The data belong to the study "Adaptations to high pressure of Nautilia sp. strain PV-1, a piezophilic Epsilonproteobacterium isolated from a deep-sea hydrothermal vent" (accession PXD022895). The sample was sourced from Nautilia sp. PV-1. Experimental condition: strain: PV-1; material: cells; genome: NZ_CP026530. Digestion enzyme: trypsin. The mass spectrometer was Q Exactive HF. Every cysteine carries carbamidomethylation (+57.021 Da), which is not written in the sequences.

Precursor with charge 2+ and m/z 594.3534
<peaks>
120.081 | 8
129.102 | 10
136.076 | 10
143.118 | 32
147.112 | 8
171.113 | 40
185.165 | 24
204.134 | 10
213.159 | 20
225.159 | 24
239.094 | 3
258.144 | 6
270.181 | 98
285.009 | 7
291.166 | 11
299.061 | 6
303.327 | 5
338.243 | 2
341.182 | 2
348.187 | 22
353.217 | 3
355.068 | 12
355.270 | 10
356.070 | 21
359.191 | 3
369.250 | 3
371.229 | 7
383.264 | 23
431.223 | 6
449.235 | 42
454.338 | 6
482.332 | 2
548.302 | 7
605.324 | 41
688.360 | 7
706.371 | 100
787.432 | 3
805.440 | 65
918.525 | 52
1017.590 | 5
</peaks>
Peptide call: GLVLVTGVTGSGK
Posterior probability: 0.99
Modified residues: none
Explained intensity: 86%
Bonds covered: 11 of 12
Peak labels: 129.102 = y1-18 | 143.118 = a2 | 147.112 = y1 | 171.113 = b2 | 185.165 = internal LV-28 | 204.134 = y2 | 213.159 = internal LV | 258.144 = internal VTG | 270.181 = b3 | 291.166 = y3 | 348.187 = y4 | 355.270 = a4 | 359.191 = internal TGVT | 371.229 = internal LVTG | 383.264 = b4 | 431.223 = y5-18 | 449.235 = y5 | 454.338 = a5 | 482.332 = b5 | 548.302 = y6 | 605.324 = y7 | 688.360 = y8-18 | 706.371 = y8 | 787.432 = y9-18 | 805.440 = y9 | 918.525 = y10 | 1017.590 = y11